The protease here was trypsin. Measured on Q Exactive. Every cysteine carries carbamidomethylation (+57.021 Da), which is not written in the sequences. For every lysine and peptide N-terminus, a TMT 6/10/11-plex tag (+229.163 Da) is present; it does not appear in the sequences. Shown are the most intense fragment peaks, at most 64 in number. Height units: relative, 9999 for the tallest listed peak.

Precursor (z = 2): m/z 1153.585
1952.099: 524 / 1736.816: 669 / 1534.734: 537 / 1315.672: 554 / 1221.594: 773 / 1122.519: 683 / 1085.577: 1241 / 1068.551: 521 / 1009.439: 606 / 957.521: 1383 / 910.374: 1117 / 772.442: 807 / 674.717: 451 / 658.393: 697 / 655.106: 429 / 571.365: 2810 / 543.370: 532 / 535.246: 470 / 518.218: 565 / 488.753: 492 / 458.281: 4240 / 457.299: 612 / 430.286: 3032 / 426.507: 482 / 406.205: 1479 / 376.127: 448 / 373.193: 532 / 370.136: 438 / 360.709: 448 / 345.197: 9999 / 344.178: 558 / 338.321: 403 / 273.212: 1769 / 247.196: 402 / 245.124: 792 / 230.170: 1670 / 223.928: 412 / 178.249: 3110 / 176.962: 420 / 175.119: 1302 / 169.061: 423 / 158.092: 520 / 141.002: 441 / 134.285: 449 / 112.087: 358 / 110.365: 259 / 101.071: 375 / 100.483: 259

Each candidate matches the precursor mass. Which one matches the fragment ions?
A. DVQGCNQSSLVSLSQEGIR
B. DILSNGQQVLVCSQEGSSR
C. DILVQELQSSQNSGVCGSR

The answer is B. b and y ions that find a matching peak: 2 for A, 15 for B and 4 for C.

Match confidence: 99%
What each peak is: 345.197 [b1], 458.281 [b2], 430.286 [a2], 571.365 [b3], 230.170 [tag ion], 406.205 [y4], 957.521 [b7], 175.119 [y1], 1085.577 [b8], 910.374 [y8], 772.442 [b5], 245.124 [y2-NH3], 1221.594 [y11], 658.393 [b4], 1122.519 [y10], 1009.439 [y9], 518.218 [y5-NH3], 1534.734 [y14], 543.370 [a3], 373.193 [LVC internal], 1068.551 [b8-NH3], 158.092 [y1-NH3], 535.246 [y5], 376.127 [CSQ internal], 101.071 [immonium Q], 112.087 [immonium R-NH3]